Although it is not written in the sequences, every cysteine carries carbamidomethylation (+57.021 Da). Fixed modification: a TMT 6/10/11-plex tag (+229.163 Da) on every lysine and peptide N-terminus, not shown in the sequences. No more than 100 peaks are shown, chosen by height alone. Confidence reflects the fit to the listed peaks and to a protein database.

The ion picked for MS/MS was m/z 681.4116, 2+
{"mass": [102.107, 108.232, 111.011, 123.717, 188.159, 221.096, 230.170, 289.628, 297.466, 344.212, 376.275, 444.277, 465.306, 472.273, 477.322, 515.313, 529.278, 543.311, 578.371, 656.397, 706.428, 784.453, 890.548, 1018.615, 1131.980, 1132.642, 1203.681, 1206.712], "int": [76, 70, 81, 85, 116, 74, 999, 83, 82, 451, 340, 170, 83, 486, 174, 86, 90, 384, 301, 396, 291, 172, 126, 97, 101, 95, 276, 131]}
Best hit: NQALQTTK
ID confidence: 99%
Lower-ranked matches: -
PTMs: only the fixed ones
Elemental formula: C53[13C]8H106N14[15N]2O18
Calculated mass: 1360.8080 Da
Error: +0.5 ppm
Matched intensity: 76%
Organism: Homo sapiens
Order taken from the database: none
Assignments:
tag ion	230.170
b(2)+	472.273
b(1)+	344.212
b(4)+	656.397
b(3)+	543.311
y(1)+	376.275
y(3)+	578.371
y(4)+	706.428
y(2)+	477.322
b(5)+	784.453
a(2)+	444.277
y(6)+	890.548
y(7)+	1018.615
a(3)+	515.313

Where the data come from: The sample under study is from Homo sapiens. Kinobeads competition pull-down with PARP inhibitors (olaparib, talazoparib, niraparib) in a lysate mix of human cell lines and placenta, in a 9-point dose-response with TMT quantification. The aim is to find kinase off-targets of each inhibitor. Recorded for this sample: material: lysate mix of HEK293, K-562, HepG2 cells and placenta; method: kinobeads pull-down, TMT labelled. Cleaved with trypsin.